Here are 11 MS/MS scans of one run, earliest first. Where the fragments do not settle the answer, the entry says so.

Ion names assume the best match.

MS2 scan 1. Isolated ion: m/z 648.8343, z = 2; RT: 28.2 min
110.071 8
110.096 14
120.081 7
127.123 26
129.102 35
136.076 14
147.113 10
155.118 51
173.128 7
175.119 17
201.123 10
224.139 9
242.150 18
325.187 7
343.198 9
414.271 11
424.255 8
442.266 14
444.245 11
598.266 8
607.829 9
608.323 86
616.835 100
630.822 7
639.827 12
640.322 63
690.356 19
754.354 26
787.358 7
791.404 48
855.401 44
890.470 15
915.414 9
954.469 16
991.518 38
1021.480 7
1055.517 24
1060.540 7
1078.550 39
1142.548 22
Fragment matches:
Imm-F: 120.081
a1: 127.123
b1: 155.118
internal TV-CO: 173.128
y1: 175.119
internal TV: 201.123
b2-H2O: 224.139
b2: 242.150
b3-H2O: 325.187
b3: 343.198
a4: 414.271
b4-H2O: 424.255
b4: 442.266
y4: 598.266
prec-CH4SO++: 616.835
prec-H2O++: 639.827
prec-NH3++: 640.322
y6-CH4SO: 690.356
y6: 754.354
y7-CH4SO: 791.404
y7: 855.401
y8-CH4SO: 890.470
y8: 954.469
y9-CH4SO: 991.518
y9: 1055.517
y10-CH4SO: 1078.550
y10: 1142.548
Candidate peptides:
  [Delta:H(2)C(2)]-KSTVTGVEM[Oxidation]FR: 90%
PTMs: an acetaldehyde adduct on the N-terminus and oxidation on M9
Calculated monoisotopic mass: 1295.6544 Da
Matched intensity: 75%
Cleavages seen: 7 of 10
From protein: Elongation factor Tu (tuf, A0A2G9IHV0)
Residues: 254-264
Species: Prevotella intermedia
Observed mass: 1295.654 Da
Residues the ladder does not order: G6-V7, E8-F10

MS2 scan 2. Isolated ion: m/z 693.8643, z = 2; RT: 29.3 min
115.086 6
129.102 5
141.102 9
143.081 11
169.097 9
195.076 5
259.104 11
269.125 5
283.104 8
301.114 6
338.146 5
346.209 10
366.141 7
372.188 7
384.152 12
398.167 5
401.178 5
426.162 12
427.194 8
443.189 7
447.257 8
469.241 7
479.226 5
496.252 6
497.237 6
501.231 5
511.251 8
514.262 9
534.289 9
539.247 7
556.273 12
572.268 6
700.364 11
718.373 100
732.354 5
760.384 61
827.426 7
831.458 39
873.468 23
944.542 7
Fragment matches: -
Candidate peptides: no peptide assigned
Observed mass: 1385.714 Da

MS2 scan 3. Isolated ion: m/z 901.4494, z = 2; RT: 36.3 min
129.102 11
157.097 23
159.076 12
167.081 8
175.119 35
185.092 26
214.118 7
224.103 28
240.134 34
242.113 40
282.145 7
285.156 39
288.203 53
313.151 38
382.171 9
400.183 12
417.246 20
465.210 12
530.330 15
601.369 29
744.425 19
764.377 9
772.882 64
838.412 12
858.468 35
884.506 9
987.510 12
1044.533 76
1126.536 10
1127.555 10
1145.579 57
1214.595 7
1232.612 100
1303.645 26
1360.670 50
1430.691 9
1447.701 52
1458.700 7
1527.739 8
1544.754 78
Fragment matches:
internal PS-CO: 157.097
b2: 159.076
internal PS-H2O: 167.081
y1: 175.119
internal PS: 185.092
internal PSG-H2O: 224.103
b3-H2O: 240.134
internal PSG: 242.113
y2: 288.203
internal PSGA: 313.151
internal PSGAS: 400.183
y3: 417.246
y4: 530.330
y5: 601.369
y6: 744.425
y15++: 772.882
y7: 858.468
y8: 987.510
y9: 1044.533
y10: 1145.579
y11-H2O: 1214.595
y11: 1232.612
y12: 1303.645
y13: 1360.670
y14: 1447.701
y15-NH3: 1527.739
y15: 1544.754
Candidate peptides:
  ASVPSGASTGENE[Methyl]ALELR: 90%
PTMs: methylation on E13
Elemental formula: C74H124N22O30
Calculated monoisotopic mass: 1800.8854 Da
Matched intensity: 86%
Cleavages seen: 16 of 17
From protein: Enolase (eno, A0A2A6EF08)
Residues: 34-51
Species: Prevotella intermedia
Observed mass: 1800.884 Da
Residues the ladder does not order: A1-S2

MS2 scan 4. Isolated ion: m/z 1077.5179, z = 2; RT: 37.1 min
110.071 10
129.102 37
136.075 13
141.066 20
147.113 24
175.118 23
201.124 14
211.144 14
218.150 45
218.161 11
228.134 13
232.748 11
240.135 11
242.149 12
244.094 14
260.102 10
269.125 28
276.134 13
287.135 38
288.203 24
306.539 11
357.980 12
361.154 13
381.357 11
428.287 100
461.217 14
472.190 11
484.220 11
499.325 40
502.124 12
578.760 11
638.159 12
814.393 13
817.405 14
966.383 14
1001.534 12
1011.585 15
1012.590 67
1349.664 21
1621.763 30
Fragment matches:
y1-H2O: 129.102
b2-H2O: 141.066
y1: 147.113
y2-NH3: 201.124
internal PI: 211.144
y2: 218.150
b3-H2O: 269.125
internal QF: 276.134
b3: 287.135
y4: 428.287
y5: 499.325
y9: 1001.534
y12: 1349.664
y15: 1621.763
Candidate peptides:
  GTQFVSNASC[Carbamidomethyl]TTNC[Propionamide]LAPIAK: 35%
Observed mass: 2153.021 Da

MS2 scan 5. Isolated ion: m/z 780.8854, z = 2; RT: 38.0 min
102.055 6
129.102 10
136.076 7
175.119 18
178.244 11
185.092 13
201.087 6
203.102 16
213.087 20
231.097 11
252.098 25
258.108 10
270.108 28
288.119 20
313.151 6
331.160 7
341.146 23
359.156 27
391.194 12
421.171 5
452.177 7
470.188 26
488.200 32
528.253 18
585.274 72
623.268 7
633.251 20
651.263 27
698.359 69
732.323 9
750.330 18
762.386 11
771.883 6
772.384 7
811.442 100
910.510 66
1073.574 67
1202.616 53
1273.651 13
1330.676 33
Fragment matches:
a1: 102.055
Imm-Y: 136.076
y1: 175.119
internal AE: 201.087
a2: 203.102
b2-H2O: 213.087
b2: 231.097
internal GAE: 258.108
b3-H2O: 270.108
b3: 288.119
a4: 331.160
b4-H2O: 341.146
b4: 359.156
y3: 391.194
internal GAEY: 421.171
b5-H2O: 470.188
b5: 488.200
y4: 528.253
y5: 585.274
a6: 623.268
b6-H2O: 633.251
b6: 651.263
y6: 698.359
b7-H2O: 732.323
b7: 750.330
prec-H2O++: 771.883
prec-H2O++ isotope: 772.384
y7: 811.442
y8: 910.510
y9: 1073.574
y10: 1202.616
y11: 1273.651
y12: 1330.676
Candidate peptides:
  [Acetyl]-STGAEYVILGHSER: 80%
Observed mass: 1559.756 Da

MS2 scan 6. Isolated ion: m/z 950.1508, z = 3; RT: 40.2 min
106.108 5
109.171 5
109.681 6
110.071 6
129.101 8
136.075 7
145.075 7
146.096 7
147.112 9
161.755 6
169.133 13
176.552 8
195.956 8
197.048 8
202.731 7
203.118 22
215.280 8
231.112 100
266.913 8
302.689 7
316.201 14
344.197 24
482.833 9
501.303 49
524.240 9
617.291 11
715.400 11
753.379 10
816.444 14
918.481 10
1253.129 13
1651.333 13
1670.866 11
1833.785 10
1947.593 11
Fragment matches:
Imm-H: 110.071
y1-H2O: 129.101
a1: 146.096
y1: 147.112
a2: 203.118
b2: 231.112
a3: 316.201
b3: 344.197
y5: 501.303
b6: 617.291
y7: 715.400
y8: 816.444
y24++: 1253.129
y16: 1670.866
Candidate peptides:
  [Delta:H(2)C(2)]-FGITDGLM[Oxidation]TTVHSTTATQKTVDGPSLK: 40%
Observed mass: 2847.431 Da

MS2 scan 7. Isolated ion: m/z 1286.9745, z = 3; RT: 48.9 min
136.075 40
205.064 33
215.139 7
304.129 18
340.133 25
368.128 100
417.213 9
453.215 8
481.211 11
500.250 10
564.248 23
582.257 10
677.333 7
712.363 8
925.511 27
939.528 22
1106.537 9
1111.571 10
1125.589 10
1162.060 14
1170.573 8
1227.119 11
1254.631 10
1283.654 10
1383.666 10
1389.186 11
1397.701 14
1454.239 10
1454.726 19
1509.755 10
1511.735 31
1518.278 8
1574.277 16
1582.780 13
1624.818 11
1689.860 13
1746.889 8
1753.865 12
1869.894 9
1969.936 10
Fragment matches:
Imm-Y: 136.075
b2: 205.064
internal LT: 215.139
b3-CH4SO: 304.129
a3: 340.133
b3: 368.128
b4-CH4SO: 417.213
a4: 453.215
b4: 481.211
b5-H2O: 564.248
b5: 582.257
b6-H2O: 677.333
y8: 925.511
y20++: 1106.537
y10: 1125.589
y21-NH3++: 1162.060
y21++: 1170.573
y22++: 1227.119
y11: 1254.631
y23++: 1283.654
y12: 1383.666
y25-NH3++: 1389.186
y25++: 1397.701
y26++: 1454.239
y13: 1454.726
y27-NH3++: 1509.755
y14: 1511.735
y27++: 1518.278
y28-NH3++: 1574.277
y28++: 1582.780
y15: 1624.818
y30++: 1689.860
y16: 1753.865
y18: 1969.936
Candidate peptides:
  M[Oxidation]GYLTIEQINNILQNKTDELGAEEGE[Methyl]PRPADIEK: 30%
  M[Oxidation]GYLTIEQINNILQNKTDELGAEEGEPRPADIE[Methyl]K: 25%
  M[Oxidation]GYLTIEQINNILQNKTDELGAEE[Methyl]GEPRPADIEK: 20%
  M[Oxidation]GYLTIEQINNILQNKTDELGAEEGEPRPAD[Methyl]IEK: 5%
The doubt is over which residue is modified.
Observed mass: 3857.902 Da

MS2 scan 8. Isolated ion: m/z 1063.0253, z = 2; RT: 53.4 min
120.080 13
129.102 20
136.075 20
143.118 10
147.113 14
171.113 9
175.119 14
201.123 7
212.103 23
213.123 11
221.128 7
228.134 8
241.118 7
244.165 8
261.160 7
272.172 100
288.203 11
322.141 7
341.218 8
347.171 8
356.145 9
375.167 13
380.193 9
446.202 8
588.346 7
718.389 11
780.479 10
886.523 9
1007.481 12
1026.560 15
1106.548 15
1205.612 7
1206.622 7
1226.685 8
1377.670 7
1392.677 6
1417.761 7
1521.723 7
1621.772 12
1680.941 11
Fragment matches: -
Candidate peptides: none found
Observed mass: 2124.036 Da

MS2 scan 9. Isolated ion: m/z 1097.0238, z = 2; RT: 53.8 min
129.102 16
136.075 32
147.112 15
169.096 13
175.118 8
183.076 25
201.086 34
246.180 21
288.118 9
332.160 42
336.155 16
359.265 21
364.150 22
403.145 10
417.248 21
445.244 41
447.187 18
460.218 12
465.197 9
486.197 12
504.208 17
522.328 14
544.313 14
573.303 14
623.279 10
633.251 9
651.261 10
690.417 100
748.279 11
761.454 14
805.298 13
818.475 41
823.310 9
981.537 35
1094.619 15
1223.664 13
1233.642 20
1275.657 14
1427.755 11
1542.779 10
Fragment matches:
y1-H2O: 129.102
Imm-Y: 136.075
y1: 147.112
internal AP: 169.096
b2-H2O: 183.076
b2: 201.086
y2: 246.180
internal TGE: 288.118
internal PAY: 332.160
a3: 336.155
y3: 359.265
b3: 364.150
internal TGED: 403.145
internal PAYI: 445.244
b4-H2O: 447.187
b4: 465.197
b5-H2O: 504.208
y4: 522.328
internal PAYIV: 544.313
b6-H2O: 633.251
b6: 651.261
y6: 690.417
b7-H2O: 748.279
y7: 761.454
b8-H2O: 805.298
y8: 818.475
b8: 823.310
y9: 981.537
y10: 1094.619
y11: 1223.664
y13: 1427.755
y14: 1542.779
Candidate peptides:
  [Acetyl]-TGYTGEDGFELYGAPAYIVK: 85%
PTMs: acetylation on the N-terminus
Elemental formula: C102H145N21O33
Calculated monoisotopic mass: 2192.0314 Da
Matched intensity: 86%
Cleavages seen: 16 of 19
From protein: Aminomethyltransferase (gcvT, A0A246ET92)
Residues: 188-207
Species: Prevotella intermedia
Observed mass: 2192.033 Da
Residues the ladder does not order: T1-G2, G5-E6, P15-A16

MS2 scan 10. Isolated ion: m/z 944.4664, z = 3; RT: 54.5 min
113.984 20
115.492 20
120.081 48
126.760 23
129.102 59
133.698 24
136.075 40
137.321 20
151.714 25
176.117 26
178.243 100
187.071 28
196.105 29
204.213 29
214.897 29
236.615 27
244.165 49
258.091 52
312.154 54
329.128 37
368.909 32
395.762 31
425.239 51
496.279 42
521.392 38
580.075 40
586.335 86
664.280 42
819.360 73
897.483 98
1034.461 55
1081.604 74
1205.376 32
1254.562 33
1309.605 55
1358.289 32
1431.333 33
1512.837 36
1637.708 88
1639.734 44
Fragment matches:
Imm-F: 120.081
y1-H2O: 129.102
internal PVD: 312.154
internal PC[Carbamidomethyl]A: 329.128
internal IPVD: 425.239
internal PVDIA: 496.279
b5: 586.335
y6: 664.280
y14++: 819.360
b8: 897.483
y9: 1034.461
b10: 1081.604
y14: 1637.708
Candidate peptides:
  KAWSIPVDIALPC[Carbamidomethyl]AFQNE[Methyl]LSEDDAK: 35%
Observed mass: 2830.377 Da

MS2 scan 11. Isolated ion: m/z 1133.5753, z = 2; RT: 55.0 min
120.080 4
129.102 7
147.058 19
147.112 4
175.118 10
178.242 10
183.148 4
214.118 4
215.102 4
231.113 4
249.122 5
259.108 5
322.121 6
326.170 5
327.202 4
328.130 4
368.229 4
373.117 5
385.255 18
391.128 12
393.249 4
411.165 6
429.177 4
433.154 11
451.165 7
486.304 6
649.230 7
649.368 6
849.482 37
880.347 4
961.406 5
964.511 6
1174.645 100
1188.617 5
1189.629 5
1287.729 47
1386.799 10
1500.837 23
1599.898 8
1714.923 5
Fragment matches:
Imm-F: 120.080
y1: 175.118
internal VN: 214.118
internal DV: 215.102
a2: 249.122
b2-H2O: 259.108
internal FC[Propionamide]: 322.121
internal PID: 326.170
internal NVL: 327.202
y3-NH3: 368.229
internal C[Propionamide]TD-H2O: 373.117
y3: 385.255
internal C[Propionamide]TD: 391.128
b3-H2O: 433.154
b3: 451.165
y4: 486.304
b5-H2O: 649.230
y5: 649.368
y7: 849.482
b7: 880.347
b8-H2O: 961.406
y8: 964.511
y10: 1174.645
y11: 1287.729
y12: 1386.799
y13: 1500.837
y14: 1599.898
y15: 1714.923
Candidate peptides:
  EFC[Propionamide]TDVNVLPIDSIYTPIR: 75%
Observed mass: 2265.136 Da

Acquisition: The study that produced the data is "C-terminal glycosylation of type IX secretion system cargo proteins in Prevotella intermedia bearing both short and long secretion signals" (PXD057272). The sample was prepared from Prevotella intermedia ATCC 25611 = DSM 20706. Experimental condition: strain: ATCC 25611; medium: brain-heart infusion and tryptic soy broth with hemin, vitamin K and cysteine; time: 24 h growth. Protein cleavage by trypsin. Which instrument? Orbitrap Fusion Lumos.